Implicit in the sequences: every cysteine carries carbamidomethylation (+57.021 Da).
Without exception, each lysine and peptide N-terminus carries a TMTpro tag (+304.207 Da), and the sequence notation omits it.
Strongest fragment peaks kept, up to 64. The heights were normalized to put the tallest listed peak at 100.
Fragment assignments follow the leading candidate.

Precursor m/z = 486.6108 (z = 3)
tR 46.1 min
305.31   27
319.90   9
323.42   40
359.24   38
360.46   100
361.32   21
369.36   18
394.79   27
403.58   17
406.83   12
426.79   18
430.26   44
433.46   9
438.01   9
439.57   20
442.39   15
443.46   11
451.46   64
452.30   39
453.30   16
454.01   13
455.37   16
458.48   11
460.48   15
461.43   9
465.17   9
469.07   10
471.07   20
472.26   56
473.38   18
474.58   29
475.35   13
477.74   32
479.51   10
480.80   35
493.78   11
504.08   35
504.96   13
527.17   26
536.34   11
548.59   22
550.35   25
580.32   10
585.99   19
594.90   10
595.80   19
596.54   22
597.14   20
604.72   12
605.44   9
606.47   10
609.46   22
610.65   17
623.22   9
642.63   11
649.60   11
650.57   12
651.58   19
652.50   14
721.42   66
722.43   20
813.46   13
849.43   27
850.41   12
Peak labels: [(359.24, "y3 +AIR"), (472.26, "y4 +I"), (609.46, "y5 +H"), (305.31, "y5(2+)"), (369.36, "y6(2+) +Q"), (426.79, "y7(2+) +D"), (504.08, "y9(2+) +PG"), (721.42, "b4"), (849.43, "b5 +Q"), (493.78, "b6(2+) +H"), (550.35, "b7(2+) +I"), (585.99, "b8(2+) +A"), (642.63, "b9(2+) +I"), (480.80, "parent-18(3+)"), (473.38, "y4 M+1"), (722.43, "b4 M+1"), (850.41, "b5 M+1")]
Match: FPGDQHIAIR, probability 99%
Formula: C60[13C]7H105N17[15N]2O17
Monoisotopic mass: 1456.8111 Da
Explained intensity: 33%
Protein: Retinal guanylyl cyclase 1 (GUCY2D, Q02846)
Organism: Homo sapiens
Observed mass: 1456.811 Da
Residues the ladder does not order: P2-G3

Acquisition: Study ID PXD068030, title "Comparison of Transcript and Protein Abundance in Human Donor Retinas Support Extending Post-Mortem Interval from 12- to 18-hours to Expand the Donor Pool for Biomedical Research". The sample was prepared from Homo sapiens. Experimental condition: material: retina (macular punch inferior to fovea); mixed in multiplex: post-mortem interval 12 h and 18 h, 7 donors; fraction: high pH fraction 26% acetonitrile. Proteins were proteolysed with trypsin. The fragmentation method was CID, and the measurements were made on Orbitrap Eclipse. Fragment m/z values are accurate only to about 0.5.